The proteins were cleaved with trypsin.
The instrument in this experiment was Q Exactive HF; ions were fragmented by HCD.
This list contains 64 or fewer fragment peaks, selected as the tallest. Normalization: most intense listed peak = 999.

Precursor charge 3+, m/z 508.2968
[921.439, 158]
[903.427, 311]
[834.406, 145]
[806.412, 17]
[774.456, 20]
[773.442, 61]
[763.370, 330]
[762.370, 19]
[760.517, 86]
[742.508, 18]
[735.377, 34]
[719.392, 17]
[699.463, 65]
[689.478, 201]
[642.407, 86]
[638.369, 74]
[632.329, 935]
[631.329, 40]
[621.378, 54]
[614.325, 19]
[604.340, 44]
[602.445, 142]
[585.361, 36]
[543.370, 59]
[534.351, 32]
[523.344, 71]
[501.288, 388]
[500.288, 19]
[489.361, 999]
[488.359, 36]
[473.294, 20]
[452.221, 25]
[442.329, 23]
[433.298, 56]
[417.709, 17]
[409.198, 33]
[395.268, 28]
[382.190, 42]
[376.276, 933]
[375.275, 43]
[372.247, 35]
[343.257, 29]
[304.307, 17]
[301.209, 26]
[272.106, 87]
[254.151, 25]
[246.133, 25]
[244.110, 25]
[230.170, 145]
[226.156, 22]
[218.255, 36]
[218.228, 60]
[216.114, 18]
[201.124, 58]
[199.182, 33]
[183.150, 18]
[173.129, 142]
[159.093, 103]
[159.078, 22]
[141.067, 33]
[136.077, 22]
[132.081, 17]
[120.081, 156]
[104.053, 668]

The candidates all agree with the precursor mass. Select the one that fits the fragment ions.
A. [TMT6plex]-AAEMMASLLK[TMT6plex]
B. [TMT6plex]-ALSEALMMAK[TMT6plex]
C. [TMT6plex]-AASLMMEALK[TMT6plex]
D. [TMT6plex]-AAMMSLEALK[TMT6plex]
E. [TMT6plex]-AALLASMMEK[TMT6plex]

Answer: A
b and y ions that find a matching peak: 12 for A, 2 for B, 4 for C, 4 for D and 3 for E.

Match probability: 99%
Identified fragments: 104.053 -> imm M, 141.067 -> int(AS-H2O), 159.078 -> int(AS), 173.129 -> int(SL-CO), 201.124 -> int(SL), 230.170 -> whole tag, 301.209 -> b1, 372.247 -> b2, 376.276 -> y1, 473.294 -> a3, 489.361 -> y2, 501.288 -> b3, 602.445 -> y3, 632.329 -> b4, 689.478 -> y4, 735.377 -> a5, 742.508 -> y5-H2O, 760.517 -> y5, 763.370 -> b5, 806.412 -> a6, 834.406 -> b6, 903.427 -> b7-H2O, 921.439 -> b7